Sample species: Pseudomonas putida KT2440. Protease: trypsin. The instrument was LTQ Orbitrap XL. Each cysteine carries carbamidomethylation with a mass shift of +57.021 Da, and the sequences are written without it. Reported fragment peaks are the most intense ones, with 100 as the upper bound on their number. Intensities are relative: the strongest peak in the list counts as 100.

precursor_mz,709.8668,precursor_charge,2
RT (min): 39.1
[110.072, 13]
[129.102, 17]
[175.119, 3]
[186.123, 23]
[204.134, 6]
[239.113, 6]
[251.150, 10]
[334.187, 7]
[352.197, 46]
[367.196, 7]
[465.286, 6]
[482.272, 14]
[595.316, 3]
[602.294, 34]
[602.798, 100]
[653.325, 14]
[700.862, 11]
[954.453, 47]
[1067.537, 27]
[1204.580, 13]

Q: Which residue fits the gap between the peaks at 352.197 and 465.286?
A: Here the gap is 113.089, a match for leucine or isoleucine (L/I) with its residue mass of 113.084.

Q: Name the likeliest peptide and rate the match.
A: ITHISEEGGKYGK
Estimated probability: 99%

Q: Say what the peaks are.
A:
ion	m/z
y2	204.134
y3	367.196
y9	954.453
y10	1067.537
y11	1204.580
y11²⁺	602.798
y12²⁺	653.325
b3	352.197
b4	465.286
y1-H2O	129.102
y2-H2O	186.123
b3-H2O	334.187
precursor-H2O²⁺	700.862
int(TH)	239.113
int(HI)	251.150
imm(H)	110.072

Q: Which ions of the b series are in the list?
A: b3 and b4.

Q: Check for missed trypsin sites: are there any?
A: The number of missed sites is 1: after K10.